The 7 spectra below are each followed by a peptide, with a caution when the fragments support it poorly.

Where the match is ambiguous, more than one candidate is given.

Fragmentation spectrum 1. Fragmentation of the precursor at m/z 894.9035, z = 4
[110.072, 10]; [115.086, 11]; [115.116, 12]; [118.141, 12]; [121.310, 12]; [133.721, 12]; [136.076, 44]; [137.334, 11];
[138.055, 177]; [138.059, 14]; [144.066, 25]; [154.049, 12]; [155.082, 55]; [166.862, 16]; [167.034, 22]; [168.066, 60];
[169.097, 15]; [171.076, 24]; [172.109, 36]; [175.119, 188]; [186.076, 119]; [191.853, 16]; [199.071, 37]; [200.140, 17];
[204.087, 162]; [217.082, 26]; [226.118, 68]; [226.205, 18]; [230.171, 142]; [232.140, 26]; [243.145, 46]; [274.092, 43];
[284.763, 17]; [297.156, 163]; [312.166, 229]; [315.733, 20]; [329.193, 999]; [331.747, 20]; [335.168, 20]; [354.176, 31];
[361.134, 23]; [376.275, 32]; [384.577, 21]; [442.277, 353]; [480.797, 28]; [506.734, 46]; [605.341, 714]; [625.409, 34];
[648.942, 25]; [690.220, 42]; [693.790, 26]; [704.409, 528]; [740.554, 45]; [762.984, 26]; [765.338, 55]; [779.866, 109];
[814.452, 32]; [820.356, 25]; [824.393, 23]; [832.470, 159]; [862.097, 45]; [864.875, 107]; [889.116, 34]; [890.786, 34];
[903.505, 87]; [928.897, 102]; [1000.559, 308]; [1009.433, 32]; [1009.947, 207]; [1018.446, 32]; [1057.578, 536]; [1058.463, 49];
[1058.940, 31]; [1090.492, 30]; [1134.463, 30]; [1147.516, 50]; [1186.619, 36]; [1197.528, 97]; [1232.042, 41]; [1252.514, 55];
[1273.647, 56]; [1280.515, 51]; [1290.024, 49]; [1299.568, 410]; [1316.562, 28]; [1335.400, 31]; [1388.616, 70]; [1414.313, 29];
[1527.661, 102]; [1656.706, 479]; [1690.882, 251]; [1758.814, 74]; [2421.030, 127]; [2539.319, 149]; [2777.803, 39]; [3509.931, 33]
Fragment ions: 329.19 is y3 | 605.34 is y5 | 1057.58 is y10 | 704.41 is y6 | 1656.71 is b11 | 1299.57 is b8 | 442.28 is y4 | 1000.56 is y9 | 312.17 is y3-NH3 | 175.12 is y1 | 297.16 is internal PAQ | 832.47 is y7 | 230.17 is cleaved tag | 779.87 is b11-H3PO4^2 | 928.90 is b13^2 | 1527.66 is b10 | 903.51 is y8 | 1758.81 is b13-H3PO4 | 226.12 is internal GPA | 1273.65 is y12 | 155.08 is internal GP | 1280.52 is b21-NH3^2 | 506.73 is b5^2 | 136.08 is imm. Y | 199.07 is internal ES-H2O | 1186.62 is y11 | 625.41 is b3-H3PO4 | 354.18 is internal GPAQ | 232.14 is y2 | 217.08 is internal ES | 361.13 is internal SGDT | 169.10 is internal PA
Best candidate: [+229.1629]-RRT[+79.9663]C[+57.0215]ETGEPMEAESGDTSSEGPAQVYLPGR
Match confidence: 85%
Could also be: [+229.1629]-RRTC[+57.0215]ET[+79.9663]GEPMEAESGDTSSEGPAQVYLPGR, 10%
The doubt is over which residue is modified.
PTMs: a TMT 6/10/11-plex tag on the N-terminus, phosphorylation on T3 and carbamidomethylation on C4
Error: -0.3 ppm
Matched intensity: 67%
Observed mass: 3575.585 Da

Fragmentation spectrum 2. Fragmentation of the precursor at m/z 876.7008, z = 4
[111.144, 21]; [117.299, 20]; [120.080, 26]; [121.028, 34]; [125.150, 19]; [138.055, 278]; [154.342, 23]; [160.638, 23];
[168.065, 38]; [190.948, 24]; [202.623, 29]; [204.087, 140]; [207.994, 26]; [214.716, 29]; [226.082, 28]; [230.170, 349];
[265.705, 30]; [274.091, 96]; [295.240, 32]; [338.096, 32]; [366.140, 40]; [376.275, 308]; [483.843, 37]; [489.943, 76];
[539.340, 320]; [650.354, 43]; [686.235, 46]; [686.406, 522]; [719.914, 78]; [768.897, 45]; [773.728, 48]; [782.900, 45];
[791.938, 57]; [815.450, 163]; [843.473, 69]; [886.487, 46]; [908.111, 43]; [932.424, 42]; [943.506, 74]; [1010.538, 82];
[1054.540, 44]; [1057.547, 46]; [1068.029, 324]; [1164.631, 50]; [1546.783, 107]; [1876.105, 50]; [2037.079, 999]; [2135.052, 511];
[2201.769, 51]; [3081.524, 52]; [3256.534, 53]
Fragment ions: 686.41 is y3 | 2135.05 is b14 | 230.17 is cleaved tag | 1068.03 is b14^2 | 539.34 is y2 | 376.28 is y1 | 815.45 is y4 | 1546.78 is b8-H2O | 943.51 is y5 | 773.73 is b16^3 | 1057.55 is y6 | 782.90 is b8^2 | 120.08 is imm. F
Best candidate: [+229.1629]-RYSDK[+229.1629]Y[+79.9663]NVPISSADIAQNQEFYK[+229.1629]
Match confidence: 45%
Could also be: [+229.1629]-RY[+79.9663]SDK[+229.1629]YNVPISSADIAQNQEFYK[+229.1629], 25%; [+229.1629]-RYS[+79.9663]DK[+229.1629]YNVPISSADIAQNQEFYK[+229.1629], 15%
The doubt is over which residue is modified.
Observed mass: 3502.774 Da

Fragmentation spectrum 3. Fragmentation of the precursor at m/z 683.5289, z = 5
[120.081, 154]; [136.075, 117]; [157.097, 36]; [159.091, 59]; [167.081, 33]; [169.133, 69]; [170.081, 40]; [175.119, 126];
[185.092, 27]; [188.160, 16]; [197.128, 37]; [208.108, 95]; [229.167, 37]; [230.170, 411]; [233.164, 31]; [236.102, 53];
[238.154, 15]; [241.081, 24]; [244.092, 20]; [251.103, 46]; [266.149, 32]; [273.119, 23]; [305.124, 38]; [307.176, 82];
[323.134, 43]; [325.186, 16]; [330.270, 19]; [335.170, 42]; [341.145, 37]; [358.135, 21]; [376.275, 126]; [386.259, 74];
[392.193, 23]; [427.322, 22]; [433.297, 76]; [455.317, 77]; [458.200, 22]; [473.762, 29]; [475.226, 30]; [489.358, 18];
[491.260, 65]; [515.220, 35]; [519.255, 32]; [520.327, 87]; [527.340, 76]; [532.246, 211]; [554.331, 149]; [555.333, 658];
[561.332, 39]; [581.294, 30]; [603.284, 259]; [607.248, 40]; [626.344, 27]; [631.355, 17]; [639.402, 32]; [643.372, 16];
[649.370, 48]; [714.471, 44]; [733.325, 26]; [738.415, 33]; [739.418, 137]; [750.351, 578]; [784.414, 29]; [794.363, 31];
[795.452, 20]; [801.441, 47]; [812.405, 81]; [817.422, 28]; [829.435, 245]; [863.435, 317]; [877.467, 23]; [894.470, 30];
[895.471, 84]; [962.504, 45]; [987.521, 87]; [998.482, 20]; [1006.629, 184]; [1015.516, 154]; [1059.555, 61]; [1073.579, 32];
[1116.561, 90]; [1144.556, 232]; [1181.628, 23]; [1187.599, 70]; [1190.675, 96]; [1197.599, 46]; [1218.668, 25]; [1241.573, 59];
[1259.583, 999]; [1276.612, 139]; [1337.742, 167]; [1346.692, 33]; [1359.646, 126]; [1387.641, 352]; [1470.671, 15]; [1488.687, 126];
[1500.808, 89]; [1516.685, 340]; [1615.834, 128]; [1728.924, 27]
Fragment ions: 1259.58 is b9 | 230.17 is cleaved tag | 1387.64 is b10 | 1516.69 is b11 | 829.44 is b6 | 1144.56 is b8 | 1006.63 is y5 | 1337.74 is y8-H3PO4 | 1015.52 is b7 | 120.08 is imm. F | 1615.83 is y10-H3PO4 | 1488.69 is a11 | 376.28 is y1 | 1359.65 is a10 | 136.08 is imm. Y | 1190.68 is y7-H3PO4 | 1116.56 is a8 | 1500.81 is y9-H3PO4 | 520.33 is y3 | 987.52 is a7 | 812.41 is b6-NH3 | 433.30 is y2 | 1241.57 is b9-H2O | 159.09 is imm. W | 649.37 is y4 | 801.44 is a6 | 561.33 is y6^2 | 794.36 is b12^2 | 1728.92 is y11-H3PO4 | 626.34 is b4-NH3 | 998.48 is b7-NH3 | 244.09 is internal DQ | 631.36 is y4-H2O | 643.37 is b4 | 325.19 is y4^2
Best candidate: [+229.1629]-GRAEGEWEDQEALDYFS[+79.9663]DK[+229.1629]ESGK[+229.1629]
Match confidence: 99%
PTMs: a TMT 6/10/11-plex tag on the N-terminus, phosphorylation on S17, a TMT 6/10/11-plex tag on K19 and a TMT 6/10/11-plex tag on K23
Error: +0.4 ppm
Matched intensity: 51%
Observed mass: 3412.608 Da

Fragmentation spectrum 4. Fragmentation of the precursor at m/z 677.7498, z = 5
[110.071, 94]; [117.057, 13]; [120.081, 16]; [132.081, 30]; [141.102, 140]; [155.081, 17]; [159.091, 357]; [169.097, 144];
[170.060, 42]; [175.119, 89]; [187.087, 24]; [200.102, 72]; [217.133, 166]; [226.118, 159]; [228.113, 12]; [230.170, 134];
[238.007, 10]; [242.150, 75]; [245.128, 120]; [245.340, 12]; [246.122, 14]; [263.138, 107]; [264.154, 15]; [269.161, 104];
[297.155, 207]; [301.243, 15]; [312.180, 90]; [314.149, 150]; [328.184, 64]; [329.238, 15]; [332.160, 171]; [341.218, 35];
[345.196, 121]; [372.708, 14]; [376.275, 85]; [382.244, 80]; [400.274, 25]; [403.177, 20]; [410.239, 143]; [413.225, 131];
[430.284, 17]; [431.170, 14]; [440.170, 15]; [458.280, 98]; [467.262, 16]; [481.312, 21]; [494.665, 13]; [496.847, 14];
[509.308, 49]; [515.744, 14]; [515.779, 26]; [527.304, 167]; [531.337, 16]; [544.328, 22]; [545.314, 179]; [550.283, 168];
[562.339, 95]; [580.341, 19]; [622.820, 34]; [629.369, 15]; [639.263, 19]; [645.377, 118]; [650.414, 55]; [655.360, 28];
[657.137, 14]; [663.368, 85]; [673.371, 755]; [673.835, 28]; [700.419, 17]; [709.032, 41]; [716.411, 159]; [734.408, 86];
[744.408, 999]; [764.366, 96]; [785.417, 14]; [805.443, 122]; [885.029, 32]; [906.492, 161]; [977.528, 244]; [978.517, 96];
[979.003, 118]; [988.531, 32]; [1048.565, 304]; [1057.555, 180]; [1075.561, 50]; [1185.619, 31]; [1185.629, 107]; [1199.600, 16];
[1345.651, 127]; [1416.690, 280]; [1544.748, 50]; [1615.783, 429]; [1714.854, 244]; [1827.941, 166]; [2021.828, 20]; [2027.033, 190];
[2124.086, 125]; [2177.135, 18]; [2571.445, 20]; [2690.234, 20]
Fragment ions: 744.41 is b5 | 673.37 is b4 | 1615.78 is y15 | 159.09 is imm. W | 1048.57 is y10 | 1416.69 is y13 | 1714.85 is y16 | 977.53 is y9 | 297.16 is internal QAP | 2027.03 is y20 | 1057.56 is b8-H2O | 545.31 is b3 | 332.16 is internal PFS | 550.28 is y4 | 527.30 is b3-H2O | 217.13 is internal PF-CO | 1827.94 is y17 | 906.49 is y8 | 716.41 is a5 | 226.12 is internal PAG | 314.15 is internal PFS-H2O | 169.10 is internal AP | 410.24 is internal PAGAL | 141.10 is internal AP-CO | 230.17 is cleaved tag | 413.23 is y3 | 1345.65 is y12 | 2124.09 is y21 | 805.44 is y7 | 345.20 is b1 | 245.13 is internal PF | 645.38 is a4 | 458.28 is b2 | 764.37 is y14-NH3^2 | 110.07 is imm. H | 312.18 is y2 | 175.12 is y1 | 734.41 is y6 | 663.37 is y5 | 242.15 is internal GAL | 200.10 is internal QA | 1544.75 is y14 | 1075.56 is b8 | 509.31 is internal PAGALV | 341.22 is internal GALV | 988.53 is b7 | 1185.62 is y11 | 655.36 is b4-H2O | 515.78 is y10-H2O^2 | 430.28 is a2 | 120.08 is imm. F | 440.17 is internal AC[+57.0215]HA | 431.17 is internal AQAC[+57.0215]
Best candidate: [+229.1629]-DLSQAPFSWPAGALVAQAC[+57.0215]HAATAALHTHR
Match confidence: 99%
PTMs: a TMT 6/10/11-plex tag on the N-terminus and carbamidomethylation on C19
Error: -0.7 ppm
Matched intensity: 84%
Observed mass: 3383.713 Da

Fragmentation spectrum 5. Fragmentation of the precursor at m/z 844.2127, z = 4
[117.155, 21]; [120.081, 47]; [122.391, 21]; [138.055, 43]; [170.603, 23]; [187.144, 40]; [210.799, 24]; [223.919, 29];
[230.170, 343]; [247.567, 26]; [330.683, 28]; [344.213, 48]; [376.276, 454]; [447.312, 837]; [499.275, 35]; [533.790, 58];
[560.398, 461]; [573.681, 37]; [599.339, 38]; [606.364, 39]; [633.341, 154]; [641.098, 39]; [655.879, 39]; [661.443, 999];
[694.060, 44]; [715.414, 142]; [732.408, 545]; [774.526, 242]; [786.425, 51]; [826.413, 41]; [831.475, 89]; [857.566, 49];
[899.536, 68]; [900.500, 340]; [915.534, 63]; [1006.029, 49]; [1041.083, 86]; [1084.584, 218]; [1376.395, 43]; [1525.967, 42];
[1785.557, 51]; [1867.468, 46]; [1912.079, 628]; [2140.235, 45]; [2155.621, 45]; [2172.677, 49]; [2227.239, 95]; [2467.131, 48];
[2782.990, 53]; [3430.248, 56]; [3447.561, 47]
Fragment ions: 661.44 is y4 | 447.31 is y2 | 1912.08 is b14-H3PO4 | 732.41 is b5 | 560.40 is y3 | 376.28 is y1 | 230.17 is cleaved tag | 900.50 is b7-H3PO4 | 774.53 is y5 | 1084.58 is b9-H3PO4 | 633.34 is b4 | 715.41 is internal LEK[+229.1629]D | 2227.24 is b17-H3PO4 | 831.48 is b6 | 857.57 is y6-CH4SO | 344.21 is b1 | 120.08 is imm. F
Best candidate: [+229.1629]-NTSTVVS[+79.9663]PSLLEK[+229.1629]DPAFQM[+15.9949]ITIAK[+229.1629]
Match confidence: 95%
PTMs: a TMT 6/10/11-plex tag on the N-terminus, phosphorylation on S7, a TMT 6/10/11-plex tag on K13, oxidation on M19 and a TMT 6/10/11-plex tag on K24
Error: -0.2 ppm
Matched intensity: 79%
Observed mass: 3372.822 Da

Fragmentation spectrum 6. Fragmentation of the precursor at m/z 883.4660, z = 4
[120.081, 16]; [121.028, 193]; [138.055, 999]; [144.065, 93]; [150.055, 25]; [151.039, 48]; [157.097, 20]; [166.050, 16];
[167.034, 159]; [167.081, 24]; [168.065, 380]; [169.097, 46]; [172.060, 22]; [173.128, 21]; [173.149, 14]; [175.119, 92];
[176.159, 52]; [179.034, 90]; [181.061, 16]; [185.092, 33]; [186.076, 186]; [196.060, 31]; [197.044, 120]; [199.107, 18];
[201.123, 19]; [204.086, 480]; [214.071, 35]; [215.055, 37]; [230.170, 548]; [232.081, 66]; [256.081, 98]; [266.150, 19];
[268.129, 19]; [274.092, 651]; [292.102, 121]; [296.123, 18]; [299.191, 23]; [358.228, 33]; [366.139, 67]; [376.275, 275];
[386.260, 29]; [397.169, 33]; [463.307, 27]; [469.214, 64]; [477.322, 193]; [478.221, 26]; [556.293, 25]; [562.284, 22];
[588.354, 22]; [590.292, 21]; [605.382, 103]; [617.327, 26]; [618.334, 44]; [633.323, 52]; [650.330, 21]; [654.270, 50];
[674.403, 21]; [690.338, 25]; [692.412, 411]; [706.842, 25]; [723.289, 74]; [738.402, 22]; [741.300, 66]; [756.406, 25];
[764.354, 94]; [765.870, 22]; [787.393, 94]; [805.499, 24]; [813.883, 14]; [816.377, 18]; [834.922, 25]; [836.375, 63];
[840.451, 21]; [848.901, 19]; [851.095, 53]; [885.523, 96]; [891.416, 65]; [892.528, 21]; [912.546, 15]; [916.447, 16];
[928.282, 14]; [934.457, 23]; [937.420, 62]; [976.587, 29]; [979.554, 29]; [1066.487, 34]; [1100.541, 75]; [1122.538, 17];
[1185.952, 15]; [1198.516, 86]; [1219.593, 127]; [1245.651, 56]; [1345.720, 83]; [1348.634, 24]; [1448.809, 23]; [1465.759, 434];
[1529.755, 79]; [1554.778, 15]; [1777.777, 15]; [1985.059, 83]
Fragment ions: 230.17 is cleaved tag | 692.41 is y4 | 376.28 is y1 | 477.32 is y2 | 605.38 is y3 | 885.52 is internal PSETLK[+229.1629] | 1198.52 is b8 | 1985.06 is b14-H3PO4 | 1100.54 is b8-H3PO4 | 723.29 is b4-H2O | 741.30 is b4 | 836.38 is b5-H2O | 937.42 is b6-H2O | 654.27 is b3 | 397.17 is b1 | 979.55 is y7 | 756.41 is b5-H3PO4 | 556.29 is b3-H3PO4 | 805.50 is y5 | 1448.81 is y12 | 588.35 is y3-NH3 | 892.53 is y6 | 674.40 is y4-H2O
Best candidate: [+229.1629]-S[+79.9663]QESLTENPSETLK[+229.1629]PATSISSISQTK[+229.1629]
Match confidence: 99%
PTMs: a TMT 6/10/11-plex tag on the N-terminus, phosphorylation on S1, a TMT 6/10/11-plex tag on K14 and a TMT 6/10/11-plex tag on K26
Error: -0.7 ppm
Matched intensity: 28%
Observed mass: 3529.835 Da

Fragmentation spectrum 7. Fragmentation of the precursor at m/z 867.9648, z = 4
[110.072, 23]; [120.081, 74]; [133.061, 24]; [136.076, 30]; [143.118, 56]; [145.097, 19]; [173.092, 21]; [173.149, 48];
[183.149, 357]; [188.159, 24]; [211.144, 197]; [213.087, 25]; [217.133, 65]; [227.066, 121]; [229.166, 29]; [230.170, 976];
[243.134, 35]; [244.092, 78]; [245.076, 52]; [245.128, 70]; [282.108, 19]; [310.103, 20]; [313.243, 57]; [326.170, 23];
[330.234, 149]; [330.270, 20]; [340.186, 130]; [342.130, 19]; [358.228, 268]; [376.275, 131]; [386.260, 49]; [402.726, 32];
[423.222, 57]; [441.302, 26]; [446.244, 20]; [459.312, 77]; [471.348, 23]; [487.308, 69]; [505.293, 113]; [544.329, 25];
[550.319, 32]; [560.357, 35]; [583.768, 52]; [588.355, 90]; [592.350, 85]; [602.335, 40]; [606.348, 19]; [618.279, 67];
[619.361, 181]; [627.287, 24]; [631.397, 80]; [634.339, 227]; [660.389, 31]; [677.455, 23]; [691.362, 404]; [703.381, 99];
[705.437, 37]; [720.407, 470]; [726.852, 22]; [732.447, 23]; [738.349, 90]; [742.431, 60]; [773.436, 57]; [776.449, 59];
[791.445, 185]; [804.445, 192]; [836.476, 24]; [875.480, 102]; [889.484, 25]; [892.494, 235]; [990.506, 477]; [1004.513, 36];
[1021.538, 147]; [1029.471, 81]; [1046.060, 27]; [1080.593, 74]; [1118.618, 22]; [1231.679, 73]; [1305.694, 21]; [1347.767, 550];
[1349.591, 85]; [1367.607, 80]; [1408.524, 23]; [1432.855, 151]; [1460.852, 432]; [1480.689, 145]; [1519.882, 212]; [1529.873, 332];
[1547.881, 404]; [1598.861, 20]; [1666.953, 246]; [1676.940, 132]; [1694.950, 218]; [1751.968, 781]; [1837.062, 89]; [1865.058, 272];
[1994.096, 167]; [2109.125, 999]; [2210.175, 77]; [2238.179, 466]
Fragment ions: 2109.13 is b15 | 230.17 is cleaved tag | 1751.97 is b12 | 1347.77 is b8 | 990.51 is b7 | 720.41 is y4 | 2238.18 is b16 | 1460.85 is b9 | 1547.88 is b10 | 691.36 is b4 | 183.15 is internal PL-CO | 1529.87 is b10-H2O | 1865.06 is b13 | 358.23 is b1 | 1666.95 is a11 | 892.49 is y6 | 634.34 is b3 | 1694.95 is b11 | 1519.88 is a10 | 211.14 is internal PL | 804.45 is b5 | 791.45 is y5 | 619.36 is y3 | 1994.10 is b14 | 1432.86 is a9 | 330.23 is a1 | 1021.54 is y7 | 1676.94 is b11-H2O | 340.19 is internal EPL | 505.29 is b2 | 875.48 is b6 | 703.38 is y4-NH3 | 588.36 is internal TK[+229.1629]E | 1837.06 is a13 | 631.40 is internal TATK[+229.1629] | 244.09 is y2-H2O | 459.31 is internal TK[+229.1629] | 2210.18 is a16 | 120.08 is imm. F | 1231.68 is y9 | 487.31 is internal K[+229.1629]E | 776.45 is a5 | 773.44 is y5-H2O | 245.08 is y2-NH3 | 602.34 is y3-NH3 | 1004.51 is y7-NH3 | 243.13 is internal LE | 1046.06 is b15-H2O^2 | 441.30 is internal TK[+229.1629]-H2O | 544.33 is internal ADK[+229.1629] | 133.06 is y1 | 471.35 is internal K[+229.1629]L | 173.09 is internal TA | 606.35 is a3 | 342.13 is internal DEP | 145.10 is internal TA-CO
Best candidate: [+229.1629]-QFEGLADK[+229.1629]LSFGLEDEPLETATK[+229.1629]EN
Match confidence: 99%
PTMs: a TMT 6/10/11-plex tag on the N-terminus, a TMT 6/10/11-plex tag on K8 and a TMT 6/10/11-plex tag on K23
Error: +0.6 ppm
Matched intensity: 85%
Observed mass: 3467.830 Da

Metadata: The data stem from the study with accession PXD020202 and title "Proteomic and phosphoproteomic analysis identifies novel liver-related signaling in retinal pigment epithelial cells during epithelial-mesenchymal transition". Species sampled: Homo sapiens. Peptides were produced with trypsin as the protease. Recorded on Q Exactive. The software merged each recognised isotope cluster into one peak at charge 1.